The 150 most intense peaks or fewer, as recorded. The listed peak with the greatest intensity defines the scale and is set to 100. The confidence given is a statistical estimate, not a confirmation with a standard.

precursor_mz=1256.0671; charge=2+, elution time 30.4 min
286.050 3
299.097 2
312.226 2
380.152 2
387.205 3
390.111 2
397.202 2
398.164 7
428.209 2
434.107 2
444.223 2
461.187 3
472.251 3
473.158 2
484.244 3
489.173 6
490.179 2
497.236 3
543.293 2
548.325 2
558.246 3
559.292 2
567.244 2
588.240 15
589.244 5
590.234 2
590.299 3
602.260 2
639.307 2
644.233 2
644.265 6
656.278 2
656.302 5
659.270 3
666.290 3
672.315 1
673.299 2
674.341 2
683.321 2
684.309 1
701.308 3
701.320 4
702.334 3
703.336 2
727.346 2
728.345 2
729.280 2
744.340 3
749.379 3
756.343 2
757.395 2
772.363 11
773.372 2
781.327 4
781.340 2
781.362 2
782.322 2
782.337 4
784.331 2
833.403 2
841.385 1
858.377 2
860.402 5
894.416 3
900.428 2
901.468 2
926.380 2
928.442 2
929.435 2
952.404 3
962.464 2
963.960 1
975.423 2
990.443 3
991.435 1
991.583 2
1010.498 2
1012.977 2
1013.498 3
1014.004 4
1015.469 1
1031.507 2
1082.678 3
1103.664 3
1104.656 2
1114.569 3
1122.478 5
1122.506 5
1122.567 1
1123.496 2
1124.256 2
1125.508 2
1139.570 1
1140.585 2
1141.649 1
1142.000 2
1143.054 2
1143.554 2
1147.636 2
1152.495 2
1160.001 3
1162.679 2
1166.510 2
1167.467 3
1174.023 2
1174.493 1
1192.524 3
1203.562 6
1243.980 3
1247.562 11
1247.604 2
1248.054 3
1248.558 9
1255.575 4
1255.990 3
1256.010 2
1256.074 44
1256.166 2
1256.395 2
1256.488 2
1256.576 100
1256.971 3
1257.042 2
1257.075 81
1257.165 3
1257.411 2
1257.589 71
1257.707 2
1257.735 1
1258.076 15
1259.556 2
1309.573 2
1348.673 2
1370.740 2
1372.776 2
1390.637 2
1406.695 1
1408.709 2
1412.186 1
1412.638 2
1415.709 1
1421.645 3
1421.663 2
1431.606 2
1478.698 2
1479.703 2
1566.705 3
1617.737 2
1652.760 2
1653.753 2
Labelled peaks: 1256.074 = precursor++ | 588.240 = b5 | 772.363 = b7 | 1247.562 = precursor-NH3++ | 489.173 = b4 | 1203.562 = b12 | 644.265 = y5 | 589.244 = b5 M+1 | 1122.506 = y9 | 781.327 = y6 | 701.320 = b6 | 702.334 = y11-H2O++ | 894.416 = y7 | 1248.054 = precursor-NH3++ M+1 | 484.244 = y4 | 990.443 = y8-H2O | 683.321 = b6-H2O | 962.464 = y17++ | 1174.023 = b21-H2O++ | 390.111 = b3 | 397.202 = y3 | 490.179 = b4 M+1 | 1421.663 = y11 | 1652.760 = y14 | 1653.753 = y14 M+1 | 1478.698 = y12 | 1479.703 = y12 M+1 | 444.223 = int(SGLW) | 312.226 = int(VVL) | 773.372 = b7 M+1 | 1617.737 = b15 | 841.385 = b8-H2O | 1174.493 = b21-NH3++ | 684.309 = b6-NH3 | 1015.469 = b10-H2O | 991.435 = y8-NH3
Candidate sequences:
  NDC[Carbamidomethyl]VVLASSSGLWNNIHC[Carbamidomethyl]SSYK, probability 99%
Elemental formula: C106H163N31O36S2 | Calculated monoisotopic mass: 2510.1318 Da | Mass error: -4.9 ppm | Intensity explained: 24% | Bond coverage: 15 of 21 | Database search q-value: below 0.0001 | Source protein: Macrophage mannose receptor 1 (Mrc1, Q61830) | Protein positions: 1329-1350 | Observed mass: 2510.120 Da

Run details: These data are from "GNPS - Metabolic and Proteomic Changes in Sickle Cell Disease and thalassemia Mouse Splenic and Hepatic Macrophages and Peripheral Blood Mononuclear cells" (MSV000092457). The sample comes from Mus musculus. The study asks how macrophage metabolism and proteome are reprogrammed in two mouse models of beta-globin disorders: Berkeley sickle cell mice (Berk-ss) and beta-thalassemia mice (Hbbth3/+). Both are compared with background C57BL6/J mice. Spleen macrophages, liver macrophages and peripheral blood mononuclear cells were profiled by metabolomics and proteomics. The sample: material: spleen macrophages; health: beta-thalassemia; genotype: Hbbth3/+ (heterozygous beta1/beta2 globin deletion). For digestion, trypsin was used. Acquired on timsTOF Pro 2.